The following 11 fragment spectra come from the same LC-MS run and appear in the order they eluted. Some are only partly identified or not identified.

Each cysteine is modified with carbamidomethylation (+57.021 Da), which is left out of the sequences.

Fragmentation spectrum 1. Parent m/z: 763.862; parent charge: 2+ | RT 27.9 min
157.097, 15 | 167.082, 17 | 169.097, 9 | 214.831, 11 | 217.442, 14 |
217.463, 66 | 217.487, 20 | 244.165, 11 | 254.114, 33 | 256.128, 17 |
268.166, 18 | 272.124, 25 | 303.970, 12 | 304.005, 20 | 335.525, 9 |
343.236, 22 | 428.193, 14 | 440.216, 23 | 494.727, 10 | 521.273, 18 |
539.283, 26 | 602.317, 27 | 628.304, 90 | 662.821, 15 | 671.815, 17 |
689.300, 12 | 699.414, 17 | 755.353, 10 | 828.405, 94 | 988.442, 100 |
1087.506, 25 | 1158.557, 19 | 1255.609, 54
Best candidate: PSSPAVCPEPSSSPK (confidence 0.99)
Intensity explained: 77% | Order not fixed by the main ion series: P1-S2, P8-E9, P10-S13, P14-K15
Peak annotations: 157.10 is a2, 167.08 is b2-H2O, 169.10 is internal PA, 244.17 is y2, 254.11 is b3-H2O, 256.13 is internal SPA, 268.17 is internal PAV, 272.12 is b3, 428.19 is internal PAVC, 440.22 is b5, 494.73 is y9²⁺, 521.27 is b6-H2O, 539.28 is b6, 602.32 is y6, 628.30 is y12²⁺, 662.82 is y13-H2O²⁺, 671.82 is y13²⁺, 755.35 is p-NH3²⁺, 828.41 is y8, 988.44 is y9, 1087.51 is y10, 1158.56 is y11, 1255.61 is y12

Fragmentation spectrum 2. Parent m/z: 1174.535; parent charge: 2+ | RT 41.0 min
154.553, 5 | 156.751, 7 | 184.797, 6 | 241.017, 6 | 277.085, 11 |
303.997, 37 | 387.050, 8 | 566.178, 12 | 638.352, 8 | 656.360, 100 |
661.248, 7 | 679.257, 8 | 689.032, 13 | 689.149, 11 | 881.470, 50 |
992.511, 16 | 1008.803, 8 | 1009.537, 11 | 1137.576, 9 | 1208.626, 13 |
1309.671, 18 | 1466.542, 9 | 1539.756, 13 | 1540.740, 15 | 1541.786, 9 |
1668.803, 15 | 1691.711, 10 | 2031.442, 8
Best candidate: M[Oxidation]ESSDIETETAQQPQPPSVEK via the M+1 peak (confidence 0.99)
Intensity explained: 68% | Protein's organism: Bos taurus | Order not fixed by the main ion series: M1-E2, S3-D5, T8-E9, P14-Q15, P16-K21
Peak annotations: 277.09 is b2, 566.18 is b5, 638.35 is y6-H2O, 656.36 is y6, 661.25 is b6-H2O, 679.26 is b6, 881.47 is y8, 992.51 is y9-NH3, 1009.54 is y9, 1137.58 is y10, 1208.63 is y11, 1309.67 is y12, 1539.76 is y14, 1668.80 is y15, 1691.71 is b15

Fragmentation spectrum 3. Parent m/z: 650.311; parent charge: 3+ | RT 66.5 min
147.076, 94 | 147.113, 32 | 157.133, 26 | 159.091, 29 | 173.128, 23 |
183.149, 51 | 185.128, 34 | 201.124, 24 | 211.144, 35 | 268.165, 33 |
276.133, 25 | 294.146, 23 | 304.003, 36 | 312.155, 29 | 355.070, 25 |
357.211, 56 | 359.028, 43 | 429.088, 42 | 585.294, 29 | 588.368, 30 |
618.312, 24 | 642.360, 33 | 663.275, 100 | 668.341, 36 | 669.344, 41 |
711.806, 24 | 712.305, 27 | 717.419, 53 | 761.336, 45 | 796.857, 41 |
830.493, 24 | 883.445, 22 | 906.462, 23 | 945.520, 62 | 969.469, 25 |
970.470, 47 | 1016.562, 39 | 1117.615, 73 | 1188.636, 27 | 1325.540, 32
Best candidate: WQN[Deamidated]VHFHCSGAPVAPLQ (confidence 0.55); or WQ[Deamidated]NVHFHCSGAPVAPLQ (confidence 0.20); or none of these (confidence 0.25)
The peaks do not settle the modification site.
Peak annotations, assuming the first: 147.08 is y1, 159.09 is W immonium, 268.17 is internal APV, 357.21 is y3, 663.28 is b11²⁺, 711.81 is b12²⁺, 712.31 is b12²⁺ 13C, 761.34 is b13²⁺, 796.86 is b14²⁺, 1325.54 is b11

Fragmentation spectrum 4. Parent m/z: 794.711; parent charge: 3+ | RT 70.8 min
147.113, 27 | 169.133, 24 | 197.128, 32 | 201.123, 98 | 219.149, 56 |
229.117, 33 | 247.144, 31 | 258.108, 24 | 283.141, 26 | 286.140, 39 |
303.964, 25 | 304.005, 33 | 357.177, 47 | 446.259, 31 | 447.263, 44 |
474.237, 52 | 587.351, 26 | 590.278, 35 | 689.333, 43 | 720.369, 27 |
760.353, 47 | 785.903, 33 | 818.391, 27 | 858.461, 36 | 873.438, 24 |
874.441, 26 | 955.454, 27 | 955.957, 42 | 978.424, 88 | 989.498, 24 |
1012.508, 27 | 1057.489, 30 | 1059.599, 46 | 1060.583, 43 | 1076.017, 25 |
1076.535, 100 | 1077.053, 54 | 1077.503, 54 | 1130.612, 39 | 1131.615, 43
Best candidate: VFPVYNPATGEQVCEVQEADK via the M+2 peak (confidence 0.90)
Intensity explained: 34% | Protein's organism: Bos taurus | Order not fixed by the main ion series: V1-F2, P3-N6, P7-T9, G10-Q12, Q17-D20
Peak annotations: 147.11 is y1, 219.15 is a2, 247.14 is b2, 283.14 is internal NPA, 357.18 is internal EQV, 474.24 is internal PVYN, 590.28 is y5, 689.33 is y6, 720.37 is b6, 818.39 is y7, 978.42 is y8, 989.50 is b9, 1077.50 is y9

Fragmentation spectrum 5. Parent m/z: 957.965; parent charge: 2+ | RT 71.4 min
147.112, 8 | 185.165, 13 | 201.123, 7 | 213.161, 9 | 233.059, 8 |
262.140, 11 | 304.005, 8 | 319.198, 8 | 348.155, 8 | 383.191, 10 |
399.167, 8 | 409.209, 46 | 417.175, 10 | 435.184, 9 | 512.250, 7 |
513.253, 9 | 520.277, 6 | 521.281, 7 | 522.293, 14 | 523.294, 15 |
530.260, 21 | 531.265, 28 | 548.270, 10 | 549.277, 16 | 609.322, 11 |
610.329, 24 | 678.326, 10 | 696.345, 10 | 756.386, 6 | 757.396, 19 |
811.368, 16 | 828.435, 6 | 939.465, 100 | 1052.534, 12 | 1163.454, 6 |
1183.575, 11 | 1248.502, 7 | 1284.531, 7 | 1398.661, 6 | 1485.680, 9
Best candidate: VISESSQMNEFETLTAK via the M+1 peak (confidence 0.90)
Intensity explained: 15% | Order not fixed by the main ion series: V1-I2, S3-E4, S6-Q7, N9-L14, T15-A16
Peak annotations: 147.11 is y1, 185.17 is a2, 201.12 is y2-NH3, 213.16 is b2, 319.20 is y3, 1052.53 is y9, 1183.58 is y10, 1398.66 is y12, 1485.68 is y13

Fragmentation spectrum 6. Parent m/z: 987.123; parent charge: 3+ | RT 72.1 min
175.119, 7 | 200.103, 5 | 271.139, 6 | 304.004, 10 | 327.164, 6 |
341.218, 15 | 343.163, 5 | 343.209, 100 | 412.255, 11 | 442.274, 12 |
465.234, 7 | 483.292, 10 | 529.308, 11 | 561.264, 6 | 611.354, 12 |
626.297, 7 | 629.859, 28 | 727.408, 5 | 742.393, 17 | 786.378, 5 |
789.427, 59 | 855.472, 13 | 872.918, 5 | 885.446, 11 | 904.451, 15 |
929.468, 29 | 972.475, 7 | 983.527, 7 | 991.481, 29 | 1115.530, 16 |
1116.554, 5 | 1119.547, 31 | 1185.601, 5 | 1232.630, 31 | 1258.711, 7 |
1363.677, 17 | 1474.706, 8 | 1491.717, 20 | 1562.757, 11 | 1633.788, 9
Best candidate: PGAVGAGEFVSPCESGDNLGEPSALEEQR (confidence 0.90)
Intensity explained: 14% | Protein's organism: Bos taurus | Order not fixed by the main ion series: P1-F9, P12-L19, G20-E21, P22-L25, E26-Q28
Peak annotations: 175.12 is y1, 465.23 is y8²⁺, 561.26 is y4, 786.38 is b9, 885.45 is b10, 929.47 is y8, 972.48 is b11, 1115.53 is y10

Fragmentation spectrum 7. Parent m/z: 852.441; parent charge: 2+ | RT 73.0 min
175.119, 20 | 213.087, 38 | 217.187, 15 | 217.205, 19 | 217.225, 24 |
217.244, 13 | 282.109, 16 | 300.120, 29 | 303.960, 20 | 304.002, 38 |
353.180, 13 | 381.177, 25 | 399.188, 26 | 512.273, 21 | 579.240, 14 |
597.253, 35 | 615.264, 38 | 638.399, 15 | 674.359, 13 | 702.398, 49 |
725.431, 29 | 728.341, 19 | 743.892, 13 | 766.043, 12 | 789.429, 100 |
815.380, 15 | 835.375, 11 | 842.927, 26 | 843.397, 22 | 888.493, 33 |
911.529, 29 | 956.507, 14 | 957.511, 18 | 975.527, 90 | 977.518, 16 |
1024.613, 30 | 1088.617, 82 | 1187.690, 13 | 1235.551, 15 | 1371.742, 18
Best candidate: TDPDSVISVSPAVM[Oxidation]IR via the M+1 peak (confidence 0.85); or TDPDSVISVSP[Oxidation]AVMIR via the M+1 peak (confidence 0.15)
The peaks do not settle the modification site.
Intensity explained: 74% | Protein's organism: Bos taurus | Order not fixed by the main ion series: T1-D2, P3-S5, P11-I15
Peak annotations, assuming the first: 175.12 is y1, 213.09 is internal DP, 282.11 is internal PDS-H2O, 300.12 is internal PDS, 399.19 is internal PDSV, 512.27 is internal PDSVI, 597.25 is b6-H2O, 615.26 is b6, 638.40 is y6-CH4SO, 702.40 is y6, 725.43 is y7-CH4SO, 728.34 is b7, 743.89 is y14²⁺, 789.43 is y7, 815.38 is b8, 842.93 is p-H2O²⁺, 888.49 is y8, 911.53 is y9-CH4SO, 957.51 is y9-H2O, 975.53 is y9, 1024.61 is y10-CH4SO, 1088.62 is y10, 1187.69 is y11, 1371.74 is y13-H2O

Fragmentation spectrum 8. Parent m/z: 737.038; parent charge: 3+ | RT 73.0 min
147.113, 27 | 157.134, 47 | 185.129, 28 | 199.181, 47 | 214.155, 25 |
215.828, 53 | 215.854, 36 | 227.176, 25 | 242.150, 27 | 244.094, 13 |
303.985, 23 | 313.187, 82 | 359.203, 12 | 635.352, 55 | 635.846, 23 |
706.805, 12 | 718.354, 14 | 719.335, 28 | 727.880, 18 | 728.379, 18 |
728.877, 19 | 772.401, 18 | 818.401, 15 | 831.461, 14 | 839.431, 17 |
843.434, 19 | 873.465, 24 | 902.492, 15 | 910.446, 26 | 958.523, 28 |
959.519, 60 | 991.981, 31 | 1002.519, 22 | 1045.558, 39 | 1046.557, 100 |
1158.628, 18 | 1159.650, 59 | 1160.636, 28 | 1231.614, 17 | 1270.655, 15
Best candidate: LLYGQDSAYQNIAHYRPIS (confidence 0.85); or none of these (confidence 0.15)
Intensity explained: 18% | Protein's organism: Bos taurus | Cleavage: one end was not made by the enzyme | Order not fixed by the main ion series: G4-I12, Y15-S19
Peak annotations: 199.18 is a2, 227.18 is b2, 635.35 is y5, 772.40 is y6, 843.43 is y7, 910.45 is y16²⁺, 991.98 is y17²⁺

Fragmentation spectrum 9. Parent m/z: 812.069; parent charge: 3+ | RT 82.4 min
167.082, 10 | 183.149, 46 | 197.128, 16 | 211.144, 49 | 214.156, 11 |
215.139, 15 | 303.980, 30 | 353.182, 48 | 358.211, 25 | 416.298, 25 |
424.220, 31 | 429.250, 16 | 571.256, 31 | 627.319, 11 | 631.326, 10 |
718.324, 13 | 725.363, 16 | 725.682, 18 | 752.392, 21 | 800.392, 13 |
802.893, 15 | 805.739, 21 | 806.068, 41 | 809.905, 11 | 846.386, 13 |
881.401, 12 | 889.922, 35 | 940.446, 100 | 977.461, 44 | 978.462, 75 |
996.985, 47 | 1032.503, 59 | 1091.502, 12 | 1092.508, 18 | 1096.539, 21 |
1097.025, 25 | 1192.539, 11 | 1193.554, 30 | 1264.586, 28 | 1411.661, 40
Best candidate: Q[Deamidated]LQALTCDLESLRGTNESLER (confidence 0.70); or QLQ[Deamidated]ALTCDLESLRGTNESLER (confidence 0.15)
The peaks do not settle the modification site.
Protein's organism: Bos taurus
Peak annotations, assuming the first: 215.14 is a2, 353.18 is b3-H2O, 424.22 is b4-H2O, 631.33 is y11²⁺, 752.39 is y13²⁺, 806.07 is p-H2O³⁺, 809.91 is y14²⁺, 881.40 is y15-NH3²⁺, 889.92 is y15²⁺, 940.45 is y16²⁺, 996.99 is y17²⁺, 1032.50 is y18²⁺, 1096.54 is y19²⁺

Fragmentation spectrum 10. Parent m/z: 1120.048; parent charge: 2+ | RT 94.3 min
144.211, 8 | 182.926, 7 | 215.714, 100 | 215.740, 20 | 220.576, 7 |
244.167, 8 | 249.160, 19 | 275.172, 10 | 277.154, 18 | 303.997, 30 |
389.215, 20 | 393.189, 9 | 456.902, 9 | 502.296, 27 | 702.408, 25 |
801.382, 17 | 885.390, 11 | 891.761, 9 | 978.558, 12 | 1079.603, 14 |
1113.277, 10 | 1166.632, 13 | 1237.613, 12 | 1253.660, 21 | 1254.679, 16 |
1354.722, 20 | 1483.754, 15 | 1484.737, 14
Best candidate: LYESDFETSSTYLSILNQK via the M+1 peak (confidence 0.99)
Intensity explained: 43% | Protein's organism: Bos taurus | Order not fixed by the main ion series: L1-Y2, E3-F6, Y12-L13, S14-I15, Q18-K19
Peak annotations: 249.16 is a2, 275.17 is y2, 277.15 is b2, 389.22 is y3, 502.30 is y4, 702.41 is y6, 978.56 is y8, 1079.60 is y9, 1166.63 is y10, 1253.66 is y11, 1354.72 is y12, 1483.75 is y13

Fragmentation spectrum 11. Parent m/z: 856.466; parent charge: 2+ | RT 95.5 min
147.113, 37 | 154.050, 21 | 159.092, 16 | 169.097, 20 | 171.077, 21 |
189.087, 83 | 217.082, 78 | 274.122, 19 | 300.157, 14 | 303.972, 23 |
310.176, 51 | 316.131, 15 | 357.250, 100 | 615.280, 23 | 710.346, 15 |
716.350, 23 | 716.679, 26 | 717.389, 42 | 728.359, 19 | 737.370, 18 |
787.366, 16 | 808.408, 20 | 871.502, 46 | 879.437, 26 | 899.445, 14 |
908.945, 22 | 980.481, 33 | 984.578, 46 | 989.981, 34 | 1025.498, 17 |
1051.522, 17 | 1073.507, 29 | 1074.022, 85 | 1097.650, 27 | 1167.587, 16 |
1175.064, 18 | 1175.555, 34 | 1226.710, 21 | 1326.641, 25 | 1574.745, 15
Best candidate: IGEWELIQESAVPLK (confidence 0.99)
Intensity explained: 31% | Protein's organism: Bos taurus | Order not fixed by the main ion series: I1-E3, Q8-V12, P13-L14
Peak annotations: 147.11 is y1, 159.09 is W immonium, 300.16 is b3, 357.25 is y3, 615.28 is b5, 710.35 is b6-H2O, 728.36 is b6, 871.50 is y8, 984.58 is y9, 1097.65 is y10, 1167.59 is b10-H2O, 1226.71 is y11

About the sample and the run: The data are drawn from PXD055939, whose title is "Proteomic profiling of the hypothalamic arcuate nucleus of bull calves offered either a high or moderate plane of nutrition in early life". Sample from Bos taurus. Tissue homogenised with beads, protein extracted and digested with the PreOmics iST kit; peptides in 3% acetonitrile/0.1% formic acid analysed by label-free nanoLC-MS/MS on an M-Class UPLC coupled to a Q Exactive HF-X; MaxQuant/Andromeda search. Recorded for this sample: material: hypothalamic arcuate nucleus. The digest was prepared with trypsin. The fragments were produced by HCD.